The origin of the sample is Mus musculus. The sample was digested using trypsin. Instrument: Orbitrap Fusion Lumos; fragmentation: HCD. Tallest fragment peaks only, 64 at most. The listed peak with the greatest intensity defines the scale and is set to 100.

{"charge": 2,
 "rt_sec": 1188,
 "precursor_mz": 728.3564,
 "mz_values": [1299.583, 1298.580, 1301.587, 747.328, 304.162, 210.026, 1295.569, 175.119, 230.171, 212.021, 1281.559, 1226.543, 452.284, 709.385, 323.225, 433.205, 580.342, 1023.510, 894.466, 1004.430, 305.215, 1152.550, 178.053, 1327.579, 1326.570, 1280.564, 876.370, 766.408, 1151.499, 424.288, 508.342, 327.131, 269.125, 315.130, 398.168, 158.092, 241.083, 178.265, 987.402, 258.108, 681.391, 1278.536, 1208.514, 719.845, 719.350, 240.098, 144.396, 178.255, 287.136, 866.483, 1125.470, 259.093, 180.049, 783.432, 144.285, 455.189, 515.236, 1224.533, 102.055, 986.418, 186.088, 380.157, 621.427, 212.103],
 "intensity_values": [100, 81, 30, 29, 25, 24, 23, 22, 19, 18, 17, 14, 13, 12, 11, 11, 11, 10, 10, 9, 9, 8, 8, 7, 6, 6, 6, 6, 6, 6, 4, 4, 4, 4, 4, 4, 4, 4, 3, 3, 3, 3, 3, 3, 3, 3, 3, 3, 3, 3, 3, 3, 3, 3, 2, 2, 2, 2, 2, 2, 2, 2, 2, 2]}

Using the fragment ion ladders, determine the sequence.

Precursor at m/z 728.3564 and 2+, hence neutral mass 1454.698 Da.

Series: y; read from: C-terminus; start: water plus a proton (19.018):
y1 175.119: +156.101 = R
y2 304.162: +129.043 = E
y3 433.205: +129.043 = E
y? 747.328: +314.123 = a gap that may be Q + W (this step gives no order)
y? 876.370: +129.042 = E
y? 1004.430: +128.060 = Q
From the last y ion to the whole peptide (MH+): 451.28 = F with the terminal +304.21

In the b series, reading runs from the N-terminus and begins at a proton (1.007):
b1 452.284: +451.277 = F with the terminal +304.21
b2 580.342: +128.058 = Q
b3 709.385: +129.043 = E
b4 766.408: +57.023 = G
b5 894.466: +128.058 = Q
b6 1023.510: +129.044 = E
b7 1152.550: +129.040 = E
The whole peptide (MH+ - H2O) lies 285.14 above the last b ion, matching a gap that may be E + R, or V + W (this step gives no order)

With a calculated mass of 1454.696 Da, [+304.2071]-FQEGQEEER is the matched peptide.

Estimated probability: 0.99
Peak labels:
747.328 → y6
304.162 → y2
175.119 → y1
452.284 → b1
709.385 → b3
433.205 → y3
580.342 → b2
1023.510 → b6
894.466 → b5
1004.430 → y8
305.215 → cleaved tag
1152.550 → b7
876.370 → y7
766.408 → b4
424.288 → a1
315.130 → int QEG
158.092 → y1-NH3
987.402 → y8-NH3
681.391 → a3
719.845 → prec-NH3++
719.350 → prec-H2O++
287.136 → y2-NH3
102.055 → immonium E
986.418 → y8-H2O